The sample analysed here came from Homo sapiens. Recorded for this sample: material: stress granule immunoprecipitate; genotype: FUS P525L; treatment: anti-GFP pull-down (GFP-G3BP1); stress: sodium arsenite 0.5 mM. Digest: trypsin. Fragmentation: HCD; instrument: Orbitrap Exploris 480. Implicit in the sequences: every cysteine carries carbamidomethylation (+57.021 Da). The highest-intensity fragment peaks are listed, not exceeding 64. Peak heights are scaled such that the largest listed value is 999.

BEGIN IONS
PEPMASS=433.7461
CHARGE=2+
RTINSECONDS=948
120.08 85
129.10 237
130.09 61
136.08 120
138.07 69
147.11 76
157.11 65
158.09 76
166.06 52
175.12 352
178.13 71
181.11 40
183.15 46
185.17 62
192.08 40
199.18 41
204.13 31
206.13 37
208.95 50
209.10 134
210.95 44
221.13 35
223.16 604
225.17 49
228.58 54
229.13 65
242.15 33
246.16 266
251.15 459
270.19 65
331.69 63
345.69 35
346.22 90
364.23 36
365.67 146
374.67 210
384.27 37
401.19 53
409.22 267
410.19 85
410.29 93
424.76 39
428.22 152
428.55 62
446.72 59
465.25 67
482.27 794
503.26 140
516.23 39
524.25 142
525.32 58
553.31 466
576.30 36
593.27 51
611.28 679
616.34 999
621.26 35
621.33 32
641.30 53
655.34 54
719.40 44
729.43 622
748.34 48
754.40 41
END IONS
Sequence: HLLQEAR [99%]
Modified residues: none; Calculated mass: 865.4770 Da; Mass error: +0.7 ppm; Share of listed intensity explained: 42%; Bond coverage: 5 of 6; Protein: Protein transport protein Sec16A (SEC16A, O15027); Residues: 2015-2021; Taxon: Homo sapiens; Precursor neutral mass: 865.478 Da; Order not fixed by the main ion series: Q4-E5
Fragment ions: 157.11 -> y1-18, 158.09 -> y1-17, 175.12 -> y1, 223.16 -> a2, 229.13 -> y2-17, 242.15 -> internal LQ, 246.16 -> y2, 251.15 -> b2, 346.22 -> b3-18, 364.23 -> b3, 503.26 -> y4, 616.34 -> y5, 621.33 -> b5, 729.43 -> y6